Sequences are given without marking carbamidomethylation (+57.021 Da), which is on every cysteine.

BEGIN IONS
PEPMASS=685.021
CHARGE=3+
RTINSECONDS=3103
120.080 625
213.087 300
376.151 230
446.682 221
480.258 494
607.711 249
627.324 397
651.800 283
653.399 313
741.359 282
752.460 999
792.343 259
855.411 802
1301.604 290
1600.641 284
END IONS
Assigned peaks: 480.258: y4, 627.324: y5, 741.359: y6, 855.411: y7, 1301.604: y11, 653.399: b7, 752.460: b8, 213.087: int. PD, 120.080: Imm-F
Sequence: KPLGGLSVPDSFNNFGTFR [probable, 90%]
Modifications: none | Elemental formula: C94H141N25O27 | Calculated mass: 2052.0429 Da | Cleavages seen: 6 of 18 | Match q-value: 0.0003 | Source protein: Nuclear RNAi defective-3 protein (nrde-3, Q21691) | Location: 82-100 | Species: Caenorhabditis elegans | Observed mass: 2052.041 Da | Order not shown by the fragments: K1-S7, P9-F12, G16-R19

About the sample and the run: organism=Caenorhabditis elegans. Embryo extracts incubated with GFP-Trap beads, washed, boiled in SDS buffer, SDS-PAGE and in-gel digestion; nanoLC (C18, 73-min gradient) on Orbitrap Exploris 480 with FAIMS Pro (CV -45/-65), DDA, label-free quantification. Recorded for this sample: material: embryos; treatment: heat stress (26 °C); extract: GFP-Trap immunoprecipitation. The protease here was trypsin. Precursors were fragmented using HCD; instrument: Orbitrap Exploris 480.